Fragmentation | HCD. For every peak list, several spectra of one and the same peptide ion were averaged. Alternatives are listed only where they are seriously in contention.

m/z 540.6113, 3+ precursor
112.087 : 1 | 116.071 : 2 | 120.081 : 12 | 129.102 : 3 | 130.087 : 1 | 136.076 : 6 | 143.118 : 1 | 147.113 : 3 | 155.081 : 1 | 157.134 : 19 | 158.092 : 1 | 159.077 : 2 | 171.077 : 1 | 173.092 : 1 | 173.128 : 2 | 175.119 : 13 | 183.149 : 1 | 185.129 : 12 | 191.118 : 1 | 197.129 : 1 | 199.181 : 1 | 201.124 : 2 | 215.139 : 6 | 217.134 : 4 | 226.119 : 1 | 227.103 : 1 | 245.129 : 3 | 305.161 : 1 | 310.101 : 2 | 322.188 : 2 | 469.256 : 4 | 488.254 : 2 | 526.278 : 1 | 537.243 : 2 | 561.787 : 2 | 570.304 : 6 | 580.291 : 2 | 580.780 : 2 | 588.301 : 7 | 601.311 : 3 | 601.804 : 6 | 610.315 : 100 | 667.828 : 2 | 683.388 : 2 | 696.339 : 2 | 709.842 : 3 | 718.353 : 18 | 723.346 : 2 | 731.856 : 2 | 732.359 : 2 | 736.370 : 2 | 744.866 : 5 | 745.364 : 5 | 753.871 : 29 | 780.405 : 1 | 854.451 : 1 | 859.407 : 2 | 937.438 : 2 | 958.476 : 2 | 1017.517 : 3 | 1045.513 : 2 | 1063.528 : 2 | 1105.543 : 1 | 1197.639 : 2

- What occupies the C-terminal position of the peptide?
  Residue: arginine (R).

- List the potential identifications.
  IATDPFVGNLTFFR and a sodium ion in place of a proton (+21.982 Da), position not fixed by the fragments
Match probability: 99%
Other contenders: none in contention

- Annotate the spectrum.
  175.119 -> y1; 322.188 -> y2; 469.256 -> y3; 570.304 -> y4; 683.388 -> y5; 854.451 -> y7; 1197.639 -> y10; 667.828 -> y11++; 718.353 -> y12++; 753.871 -> y13++; 185.129 -> b2; 937.438 -> b9; 158.092 -> y1-NH3; 305.161 -> y2-NH3; 780.405 -> y6-NH3; 709.842 -> y12-NH3++; 744.866 -> y13-H2O++; 745.364 -> y13-NH3++; 157.134 -> a2; 155.081 -> int. AT-H2O; 173.092 -> int. AT; 197.129 -> int. LT-H2O; 215.139 -> int. LT; 217.134 -> int. PF-CO; 245.129 -> int. PF; 310.101 -> int. ATD(+21.98); 112.087 -> R-NH3 immonium; 120.081 -> F immonium

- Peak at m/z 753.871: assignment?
  Ion: y13++. m/z: 753.871. Corresponds to the last 13 residues (ATDPFVGNLTFFR), charge 2+.